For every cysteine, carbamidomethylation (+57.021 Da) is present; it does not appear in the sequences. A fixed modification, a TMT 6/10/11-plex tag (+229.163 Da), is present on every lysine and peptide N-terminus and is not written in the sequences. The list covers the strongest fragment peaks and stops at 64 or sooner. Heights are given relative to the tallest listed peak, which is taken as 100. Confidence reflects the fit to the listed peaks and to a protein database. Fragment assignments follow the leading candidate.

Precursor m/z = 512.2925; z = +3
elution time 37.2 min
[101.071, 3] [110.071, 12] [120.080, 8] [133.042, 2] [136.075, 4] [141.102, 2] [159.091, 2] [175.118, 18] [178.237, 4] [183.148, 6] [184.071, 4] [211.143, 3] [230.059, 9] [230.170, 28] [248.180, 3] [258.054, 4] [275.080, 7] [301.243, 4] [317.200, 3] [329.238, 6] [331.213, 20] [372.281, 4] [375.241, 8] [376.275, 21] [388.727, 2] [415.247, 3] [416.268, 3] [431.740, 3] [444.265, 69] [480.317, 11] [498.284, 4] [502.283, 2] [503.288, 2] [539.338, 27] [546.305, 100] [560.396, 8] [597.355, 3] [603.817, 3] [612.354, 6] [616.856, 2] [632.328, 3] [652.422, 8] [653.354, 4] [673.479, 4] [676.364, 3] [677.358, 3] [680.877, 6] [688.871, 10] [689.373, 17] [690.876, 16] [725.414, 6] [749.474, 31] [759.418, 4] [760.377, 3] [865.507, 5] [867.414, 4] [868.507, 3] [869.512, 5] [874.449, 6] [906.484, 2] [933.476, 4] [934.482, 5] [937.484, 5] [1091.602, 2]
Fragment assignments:
* 120.08 = F immonium
* 175.12 = y1
* 230.17 = tag ion
* 301.24 = a1
* 329.24 = b1
* 331.21 = y3^2+
* 388.73 = y4^2+
* 416.27 = a2
* 444.27 = b2
* 546.31 = y7^2+
* 603.82 = y8^2+
* 612.35 = b4
* 680.88 = b8^2+
* 759.42 = b5
* 874.45 = b6
* 906.48 = y5-17
* 1091.60 = y7
Top hit: VDPAFDKER (very strong)
PTMs: only the fixed ones
Theoretical neutral mass: 1533.8557 Da
Error: -0.0 ppm
Intensity explained: 49%
Bond coverage: 6 of 8
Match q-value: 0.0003
Order taken from the database: P3-A4, K7-E8

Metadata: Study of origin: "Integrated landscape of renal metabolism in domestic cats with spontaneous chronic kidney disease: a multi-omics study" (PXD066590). The sample material stems from Felis catus. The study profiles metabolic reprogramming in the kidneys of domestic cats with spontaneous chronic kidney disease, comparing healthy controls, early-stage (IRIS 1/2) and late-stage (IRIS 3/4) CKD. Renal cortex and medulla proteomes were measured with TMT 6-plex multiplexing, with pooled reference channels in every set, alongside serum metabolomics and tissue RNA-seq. Recorded for this sample: material: kidney cortex. Protease: trypsin. For these measurements the instrument was Orbitrap Fusion Lumos.